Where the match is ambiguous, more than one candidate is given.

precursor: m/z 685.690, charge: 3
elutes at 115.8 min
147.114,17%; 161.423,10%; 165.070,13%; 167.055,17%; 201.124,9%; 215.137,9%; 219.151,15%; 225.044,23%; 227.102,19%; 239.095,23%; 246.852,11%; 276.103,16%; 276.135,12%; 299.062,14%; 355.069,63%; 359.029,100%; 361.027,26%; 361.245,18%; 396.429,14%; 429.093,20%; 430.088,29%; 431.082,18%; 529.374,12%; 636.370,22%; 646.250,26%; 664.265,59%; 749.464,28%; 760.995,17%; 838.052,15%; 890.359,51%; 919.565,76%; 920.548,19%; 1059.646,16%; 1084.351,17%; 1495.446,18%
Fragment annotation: 147.114 [y1], 276.103 [b2], 361.245 [y3], 636.370 [y5], 646.250 [b6-H2O], 664.265 [b6], 749.464 [y6], 890.359 [b8], 919.565 [y8]
Possible sequences:
  M[Oxidation]QETSAPEFVGLIFQTLK | 90%
PTMs: oxidation on M1; Molecular formula: C93H147N21O29S; Bond coverage: 8 of 17; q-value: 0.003; Source protein: Epidermal growth factor receptor kinase substrate 8-like protein 3 (Eps8l3, Q91WL0); Protein's organism: Mus musculus; Precursor neutral mass: 2054.048 Da; Order not shown by the fragments: M1-Q2, E3-A6, P7-E8, F9-V10, G11-L12, F14-Q15, T16-L17

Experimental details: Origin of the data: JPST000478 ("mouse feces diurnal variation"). Sampled organism(s): Mus musculus. Sample conditions: material: feces. Proteolysis: trypsin. Instrument | Q Exactive.